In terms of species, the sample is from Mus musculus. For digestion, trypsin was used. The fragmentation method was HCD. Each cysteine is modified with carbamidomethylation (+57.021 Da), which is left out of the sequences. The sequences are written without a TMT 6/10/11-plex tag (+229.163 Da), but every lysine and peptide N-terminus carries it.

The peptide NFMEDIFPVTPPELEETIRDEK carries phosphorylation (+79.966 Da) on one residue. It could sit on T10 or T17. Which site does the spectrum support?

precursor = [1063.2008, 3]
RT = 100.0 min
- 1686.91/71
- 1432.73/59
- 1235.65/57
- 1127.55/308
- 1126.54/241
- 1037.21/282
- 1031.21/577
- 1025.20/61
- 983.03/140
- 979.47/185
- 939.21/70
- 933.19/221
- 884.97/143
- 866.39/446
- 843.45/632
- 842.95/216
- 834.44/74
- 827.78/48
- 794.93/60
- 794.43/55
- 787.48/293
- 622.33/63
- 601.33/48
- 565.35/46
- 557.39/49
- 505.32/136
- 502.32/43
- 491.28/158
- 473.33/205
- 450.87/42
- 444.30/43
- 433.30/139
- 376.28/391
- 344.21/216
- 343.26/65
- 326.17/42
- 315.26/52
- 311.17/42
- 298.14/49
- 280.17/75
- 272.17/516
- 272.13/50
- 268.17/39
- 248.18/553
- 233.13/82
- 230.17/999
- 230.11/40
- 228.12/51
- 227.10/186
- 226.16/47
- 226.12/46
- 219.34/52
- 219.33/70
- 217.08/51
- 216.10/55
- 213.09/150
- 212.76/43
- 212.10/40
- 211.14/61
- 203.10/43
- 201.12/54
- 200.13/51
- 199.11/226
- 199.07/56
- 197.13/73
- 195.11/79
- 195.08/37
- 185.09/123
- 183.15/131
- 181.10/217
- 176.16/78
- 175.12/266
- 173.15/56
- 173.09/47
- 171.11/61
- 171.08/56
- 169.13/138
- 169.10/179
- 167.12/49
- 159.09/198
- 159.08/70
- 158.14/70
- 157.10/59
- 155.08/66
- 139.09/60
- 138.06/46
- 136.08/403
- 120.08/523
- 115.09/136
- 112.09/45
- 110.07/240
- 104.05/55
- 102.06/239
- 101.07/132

Ion(s) y_11^2+ at 794.43 and y_12^2+ at 842.95: match for T10, no match for T17. Modification site T10, peptide NFMEDIFPVT[Phospho]PPELEETIRDEK.

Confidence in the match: near certain, 98%
Fragment assignments: cleaved tag = 230.17; Imm-F = 120.08; b_5 = 866.39; y_1 = 376.28; b_7 isotope = 1127.55; b_7 = 1126.54; Imm-E = 102.06; b_1 = 344.21; y_12^2+ = 842.95; b_6 = 979.47; b_2 = 491.28; y_2 = 505.32; y_12-NH3^2+ = 834.44; b_3 = 622.33; y_11^2+ isotope = 794.93; b_19-H3PO4^2+ = 1235.65; Imm-M = 104.05; y_11^2+ = 794.43; Imm-R-NH3 = 112.09